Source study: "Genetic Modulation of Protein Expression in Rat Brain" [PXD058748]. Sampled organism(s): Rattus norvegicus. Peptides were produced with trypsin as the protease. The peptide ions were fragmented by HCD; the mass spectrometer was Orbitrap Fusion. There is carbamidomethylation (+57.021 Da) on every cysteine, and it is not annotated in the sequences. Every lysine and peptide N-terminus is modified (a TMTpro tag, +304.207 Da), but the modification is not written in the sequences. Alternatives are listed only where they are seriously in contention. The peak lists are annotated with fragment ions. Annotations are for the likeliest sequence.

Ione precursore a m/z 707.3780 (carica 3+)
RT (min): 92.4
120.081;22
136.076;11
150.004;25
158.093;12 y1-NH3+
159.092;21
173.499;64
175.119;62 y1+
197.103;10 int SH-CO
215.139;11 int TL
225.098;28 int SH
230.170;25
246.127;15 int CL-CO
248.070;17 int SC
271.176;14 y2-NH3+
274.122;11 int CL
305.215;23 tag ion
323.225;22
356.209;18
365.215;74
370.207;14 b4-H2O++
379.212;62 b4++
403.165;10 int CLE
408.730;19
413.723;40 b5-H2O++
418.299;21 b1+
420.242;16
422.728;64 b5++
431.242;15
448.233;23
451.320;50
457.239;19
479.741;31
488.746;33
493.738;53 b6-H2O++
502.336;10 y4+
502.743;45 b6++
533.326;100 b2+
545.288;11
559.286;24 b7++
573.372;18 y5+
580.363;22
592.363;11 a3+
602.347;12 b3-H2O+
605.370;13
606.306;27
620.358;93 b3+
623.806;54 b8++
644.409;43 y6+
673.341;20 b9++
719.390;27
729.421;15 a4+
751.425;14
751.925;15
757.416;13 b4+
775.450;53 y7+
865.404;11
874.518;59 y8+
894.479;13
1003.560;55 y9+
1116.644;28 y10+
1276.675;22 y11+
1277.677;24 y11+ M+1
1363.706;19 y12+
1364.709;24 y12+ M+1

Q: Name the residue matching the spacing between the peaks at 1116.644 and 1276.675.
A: Taking the difference yields 160.031, in agreement with cysteine (C) with carbamidomethylation, residue mass 160.031.

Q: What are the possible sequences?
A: LDSHSCLEVMAATLLR - high, 99%

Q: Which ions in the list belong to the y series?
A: y1, y4, y5, y6, y7, y8, y9, y10, y11 and y12.

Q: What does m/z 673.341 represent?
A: m/z 673.341 is due to b9++, that is, the first 9 residues (LDSHSCLEV), charge 2+.

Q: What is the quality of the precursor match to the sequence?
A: Computed m/z 707.3770, giving +1.5 ppm error.

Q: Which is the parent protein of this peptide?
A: Aminopeptidase B (Rnpep, O09175), residues 80 to 95.